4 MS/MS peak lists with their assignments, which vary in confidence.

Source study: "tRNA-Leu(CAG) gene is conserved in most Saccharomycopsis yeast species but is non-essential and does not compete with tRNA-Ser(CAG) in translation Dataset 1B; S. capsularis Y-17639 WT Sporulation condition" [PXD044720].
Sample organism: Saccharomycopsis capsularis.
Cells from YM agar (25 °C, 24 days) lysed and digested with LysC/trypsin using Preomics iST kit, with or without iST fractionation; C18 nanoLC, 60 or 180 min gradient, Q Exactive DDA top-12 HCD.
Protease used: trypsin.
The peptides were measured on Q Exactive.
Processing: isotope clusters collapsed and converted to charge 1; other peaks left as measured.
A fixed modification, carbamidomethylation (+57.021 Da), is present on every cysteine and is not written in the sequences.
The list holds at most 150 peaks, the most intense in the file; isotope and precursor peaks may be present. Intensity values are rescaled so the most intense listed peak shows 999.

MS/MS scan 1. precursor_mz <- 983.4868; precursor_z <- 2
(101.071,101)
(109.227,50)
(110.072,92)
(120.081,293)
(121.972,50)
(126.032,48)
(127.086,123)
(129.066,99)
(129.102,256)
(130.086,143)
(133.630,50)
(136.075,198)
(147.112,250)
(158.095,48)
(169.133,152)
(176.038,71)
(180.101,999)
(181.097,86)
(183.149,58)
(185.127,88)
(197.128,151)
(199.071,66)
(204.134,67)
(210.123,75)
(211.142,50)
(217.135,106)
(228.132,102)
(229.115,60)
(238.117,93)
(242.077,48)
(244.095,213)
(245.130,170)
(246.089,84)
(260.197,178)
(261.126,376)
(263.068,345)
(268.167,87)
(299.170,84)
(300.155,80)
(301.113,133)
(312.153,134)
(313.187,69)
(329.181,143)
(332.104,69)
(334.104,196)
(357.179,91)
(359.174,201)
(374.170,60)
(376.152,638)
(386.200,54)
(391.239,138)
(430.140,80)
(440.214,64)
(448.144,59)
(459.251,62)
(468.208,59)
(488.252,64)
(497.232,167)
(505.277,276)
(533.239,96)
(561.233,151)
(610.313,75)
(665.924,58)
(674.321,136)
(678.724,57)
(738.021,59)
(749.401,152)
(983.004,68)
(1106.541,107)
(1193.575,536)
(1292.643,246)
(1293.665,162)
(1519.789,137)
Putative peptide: none found

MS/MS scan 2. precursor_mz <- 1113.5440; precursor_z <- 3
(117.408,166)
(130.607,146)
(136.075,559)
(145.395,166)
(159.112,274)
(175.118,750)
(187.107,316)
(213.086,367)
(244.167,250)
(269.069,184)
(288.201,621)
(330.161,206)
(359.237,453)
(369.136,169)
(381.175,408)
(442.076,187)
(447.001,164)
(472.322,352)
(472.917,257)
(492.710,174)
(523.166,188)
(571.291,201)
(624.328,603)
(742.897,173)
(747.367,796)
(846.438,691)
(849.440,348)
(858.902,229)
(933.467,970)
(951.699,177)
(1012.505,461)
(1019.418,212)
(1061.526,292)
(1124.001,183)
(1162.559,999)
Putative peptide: VASLNHDLYYDENISVETLTQSVCDLALR
Estimated probability: 90%
Other contenders: nothing close
Fragment assignments:
- 136.08: imm. Y
- 159.11: int. SV-CO
- 175.12: y1
- 187.11: int. SV
- 288.20: y2
- 330.16: int. VET
- 359.24: y3
- 472.32: y4
- 747.37: y6
- 846.44: y7
- 858.90: b15-H2O++
- 933.47: y8
- 1061.53: y9
- 1162.56: y10

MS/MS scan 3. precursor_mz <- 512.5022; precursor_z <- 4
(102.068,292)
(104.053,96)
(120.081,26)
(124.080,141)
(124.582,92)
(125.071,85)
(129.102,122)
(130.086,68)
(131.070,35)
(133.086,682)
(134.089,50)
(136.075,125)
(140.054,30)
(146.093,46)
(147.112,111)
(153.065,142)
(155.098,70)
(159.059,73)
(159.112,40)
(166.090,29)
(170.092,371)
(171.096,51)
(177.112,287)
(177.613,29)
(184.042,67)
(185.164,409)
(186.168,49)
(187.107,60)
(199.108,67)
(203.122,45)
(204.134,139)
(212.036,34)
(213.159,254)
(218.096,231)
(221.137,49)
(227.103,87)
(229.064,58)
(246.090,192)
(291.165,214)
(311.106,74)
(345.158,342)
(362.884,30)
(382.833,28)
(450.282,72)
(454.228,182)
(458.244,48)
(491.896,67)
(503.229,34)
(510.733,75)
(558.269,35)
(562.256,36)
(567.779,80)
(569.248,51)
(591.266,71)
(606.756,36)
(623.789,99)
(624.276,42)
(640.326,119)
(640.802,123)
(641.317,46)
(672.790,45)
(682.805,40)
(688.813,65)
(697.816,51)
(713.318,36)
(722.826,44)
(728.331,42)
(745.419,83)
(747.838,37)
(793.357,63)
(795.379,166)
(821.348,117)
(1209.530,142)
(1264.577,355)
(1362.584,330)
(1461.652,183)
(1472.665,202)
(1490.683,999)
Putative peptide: NMVIVPEM(ox)IGSVIGVYSGK and a calcium ion in place of two protons (+37.947 Da), position not fixed by the fragments
Estimated probability: 90%
Other contenders: nothing close
Fragment assignments:
- 104.05: imm. M
- 129.10: y1-H2O
- 130.09: y1-NH3
- 136.08: imm. Y
- 147.11: y1
- 187.11: y2-NH3
- 204.13: y2
- 218.10: a2
- 229.06: b2-NH3
- 246.09: b2
- 291.17: y3
- 345.16: b3
- 454.23: y4
- 458.24: b4
- 793.36: a7
- 795.38: y15++
- 821.35: b7
- 1472.67: y14-H2O
- 1490.68: y14

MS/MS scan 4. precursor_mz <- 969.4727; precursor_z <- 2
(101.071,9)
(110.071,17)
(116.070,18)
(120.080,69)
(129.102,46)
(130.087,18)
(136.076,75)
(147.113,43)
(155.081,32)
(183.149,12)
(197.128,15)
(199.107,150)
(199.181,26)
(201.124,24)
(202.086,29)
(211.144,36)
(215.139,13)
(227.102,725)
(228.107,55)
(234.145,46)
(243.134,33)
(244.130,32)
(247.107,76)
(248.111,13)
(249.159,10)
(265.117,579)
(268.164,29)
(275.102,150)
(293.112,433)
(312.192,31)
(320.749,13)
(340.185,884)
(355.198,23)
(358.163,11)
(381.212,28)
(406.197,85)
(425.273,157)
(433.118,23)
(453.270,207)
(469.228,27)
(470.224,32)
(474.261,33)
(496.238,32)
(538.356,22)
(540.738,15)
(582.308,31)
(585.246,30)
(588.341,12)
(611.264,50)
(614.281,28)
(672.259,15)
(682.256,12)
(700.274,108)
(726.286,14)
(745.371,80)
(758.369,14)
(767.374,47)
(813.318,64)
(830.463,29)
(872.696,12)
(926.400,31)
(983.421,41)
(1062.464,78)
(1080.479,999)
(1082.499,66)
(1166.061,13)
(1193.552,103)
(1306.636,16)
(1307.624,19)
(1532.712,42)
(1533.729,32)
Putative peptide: unassigned